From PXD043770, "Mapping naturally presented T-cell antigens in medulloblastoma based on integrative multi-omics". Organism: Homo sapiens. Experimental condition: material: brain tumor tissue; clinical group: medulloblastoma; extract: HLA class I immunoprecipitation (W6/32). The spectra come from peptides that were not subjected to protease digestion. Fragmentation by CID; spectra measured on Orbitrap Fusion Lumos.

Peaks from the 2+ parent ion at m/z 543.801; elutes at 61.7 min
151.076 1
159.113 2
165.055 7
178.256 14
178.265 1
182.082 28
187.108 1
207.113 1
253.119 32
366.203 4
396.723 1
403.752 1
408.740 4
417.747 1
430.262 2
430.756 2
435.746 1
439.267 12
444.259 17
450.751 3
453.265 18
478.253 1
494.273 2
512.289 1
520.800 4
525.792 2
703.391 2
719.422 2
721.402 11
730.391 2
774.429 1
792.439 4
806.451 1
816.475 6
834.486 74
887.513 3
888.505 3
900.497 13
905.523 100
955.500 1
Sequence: SVGIHNLLAY
Estimated confidence: 99%
Other contenders: none in contention
Formula: C50H79N13O14; Theoretical neutral mass: 1085.5869 Da; Share of listed intensity explained: 83%; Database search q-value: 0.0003; Protein: Antiviral innate immune response effector IFIT1 (IFIT1, P09914); Protein's organism: Homo sapiens; Observed mass: 1085.587 Da
Peaks accounted for:
159.113	a2
182.082	y1
187.108	b2
253.119	y2
366.203	y3
408.740	b8-H2O^2+
417.747	b8^2+
444.259	b9-H2O^2+
450.751	y8^2+
453.265	b9^2+
494.273	b5
703.391	b7-H2O
721.402	b7
730.391	y6
816.475	b8-H2O
834.486	b8
887.513	b9-H2O
900.497	y8
905.523	b9